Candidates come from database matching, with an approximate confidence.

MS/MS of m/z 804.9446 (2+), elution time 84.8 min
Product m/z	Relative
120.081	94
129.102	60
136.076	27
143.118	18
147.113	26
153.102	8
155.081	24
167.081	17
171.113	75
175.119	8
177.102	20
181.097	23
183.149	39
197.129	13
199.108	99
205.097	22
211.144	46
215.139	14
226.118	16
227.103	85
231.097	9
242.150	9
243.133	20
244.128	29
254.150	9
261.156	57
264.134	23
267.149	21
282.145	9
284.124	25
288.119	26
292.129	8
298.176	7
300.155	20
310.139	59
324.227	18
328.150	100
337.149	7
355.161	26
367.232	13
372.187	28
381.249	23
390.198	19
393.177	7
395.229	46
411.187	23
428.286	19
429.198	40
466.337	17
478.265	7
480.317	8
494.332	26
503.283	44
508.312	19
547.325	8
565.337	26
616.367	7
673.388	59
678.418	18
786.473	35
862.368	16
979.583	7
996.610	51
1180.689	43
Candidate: TPETPSPLIGILENK - 99%
PTMs: none
Precursor mass error: -1.5 ppm
Cleavages seen: 11 of 14
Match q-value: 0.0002
Protein match: ATP-dependent 6-phosphofructokinase subunit alpha (PFK1, P16861)
Neutral mass: 1607.875 Da
Peptide ends: one end was not made by the enzyme
Fragment matches:
ion	m/z
y1-H2O	129.102
y1	147.113
a2	171.113
b2-H2O	181.097
internal-PL-CO	183.149
b2	199.108
internal-PL	211.144
internal-LE-CO	215.139
internal-PE	227.103
internal-ET	231.097
internal-LE	243.133
y2-NH3	244.128
y2	261.156
internal-PSP-H2O	264.134
internal-PSP	282.145
internal-SPL	298.176
a3	300.155
b3-H2O	310.139
internal-PLI	324.227
b3	328.150
y3-H2O	372.187
internal-PLIG	381.249
y3	390.198
internal-PSPL	395.229
b4-H2O	411.187
b4	429.198
internal-PLIGI	494.332
y4	503.283
internal-PSPLI	508.312
internal-PSPLIG	565.337
y5	616.367
y6	673.388
y7	786.473
y9-NH3	979.583
y9	996.610
y11	1180.689

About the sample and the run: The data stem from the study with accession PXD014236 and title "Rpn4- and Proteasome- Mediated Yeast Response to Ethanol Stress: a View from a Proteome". The material is from Saccharomyces cerevisiae. Sample details: medium: YPD. Proteolysis was carried out with trypsin. Instrument = Q Exactive HF.